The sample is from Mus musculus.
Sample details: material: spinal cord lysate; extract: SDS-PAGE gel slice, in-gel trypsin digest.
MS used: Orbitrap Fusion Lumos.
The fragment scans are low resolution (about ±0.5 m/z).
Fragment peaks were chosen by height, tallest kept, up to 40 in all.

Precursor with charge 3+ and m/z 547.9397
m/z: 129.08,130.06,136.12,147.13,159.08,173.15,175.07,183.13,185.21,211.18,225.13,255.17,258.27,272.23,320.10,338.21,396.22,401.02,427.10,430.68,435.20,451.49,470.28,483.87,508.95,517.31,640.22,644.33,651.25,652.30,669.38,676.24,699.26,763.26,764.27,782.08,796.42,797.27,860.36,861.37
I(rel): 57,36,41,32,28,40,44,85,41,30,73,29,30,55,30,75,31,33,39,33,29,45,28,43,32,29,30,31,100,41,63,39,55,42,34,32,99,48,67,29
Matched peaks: 175.07 y1 +R, 272.23 y2 +P, 401.02 y3 +E, 676.24 y5 +QM[Oxidation], 763.26 y6 +S, 860.36 y7 +P, 430.68 y7++, 225.13 b2 +HS, 338.21 b3 +L, 435.20 b4 +P, 669.38 b6 +FS, 483.87 b9++ +LPS, 255.17 y2-NH3, 320.10 b3-H2O, 861.37 y7 M+1
Plausible peptides:
* HSLPFSLPSQM[Oxidation]EPR	near certain, 99%
Modified residues: oxidation on M11
Monoisotopic mass: 1640.7981 Da
Error: -0.5 ppm
Bonds covered: 10 of 13
From protein: E3 ubiquitin-protein ligase CBL (Cbl, P22682)
Residues: 616-629
Precursor neutral mass: 1640.797 Da
Order not fixed by the main ion series: H1-S2, F5-S6, Q10-M11